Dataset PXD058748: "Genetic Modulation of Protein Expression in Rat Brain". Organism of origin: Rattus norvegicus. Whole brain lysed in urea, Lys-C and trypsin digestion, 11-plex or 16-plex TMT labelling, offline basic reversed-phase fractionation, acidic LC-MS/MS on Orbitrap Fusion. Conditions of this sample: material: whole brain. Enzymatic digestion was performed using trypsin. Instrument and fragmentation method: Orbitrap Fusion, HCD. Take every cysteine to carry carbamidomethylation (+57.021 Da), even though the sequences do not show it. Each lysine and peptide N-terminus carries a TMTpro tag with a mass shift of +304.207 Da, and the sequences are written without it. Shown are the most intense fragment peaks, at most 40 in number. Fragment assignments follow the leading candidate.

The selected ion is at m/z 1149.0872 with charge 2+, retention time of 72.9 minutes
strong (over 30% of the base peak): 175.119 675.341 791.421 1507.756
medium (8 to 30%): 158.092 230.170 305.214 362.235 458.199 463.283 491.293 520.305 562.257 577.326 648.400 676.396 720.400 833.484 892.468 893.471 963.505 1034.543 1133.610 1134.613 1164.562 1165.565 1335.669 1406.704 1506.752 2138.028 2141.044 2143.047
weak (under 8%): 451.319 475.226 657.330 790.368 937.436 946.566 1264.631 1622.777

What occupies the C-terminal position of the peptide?
The residue is arginine (R).

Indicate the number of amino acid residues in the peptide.
Number of residues: 21.

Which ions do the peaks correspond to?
{"y(1) +R": 175.12, "y(4) +NAD": 475.23, "y(5) +S": 562.26, "y(6) +I": 675.34, "y(7) +D": 790.37, "y(8) +F": 937.44, "y(11) +GAV": 1164.56, "y(15)": 1506.75, "b(1) +G": 362.24, "b(2) +T": 463.28, "b(3) +G": 520.31, "b(4) +G": 577.33, "b(5) +V": 676.40, "b(6) +D": 791.42, "b(7) +T": 892.47, "b(8) +A": 963.51, "b(9) +A": 1034.54, "b(10) +V": 1133.61, "y(1)-NH3": 158.09, "y(4)-NH3": 458.20, "y(6)-H2O": 657.33, "a(5)": 648.40, "cleaved tag": 305.21, "b(7) iso1": 893.47, "b(10) iso1": 1134.61, "y(11) iso1": 1165.57}

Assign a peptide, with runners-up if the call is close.
GTGGVDTAAVGAVFDISNADR
How sure: 0.99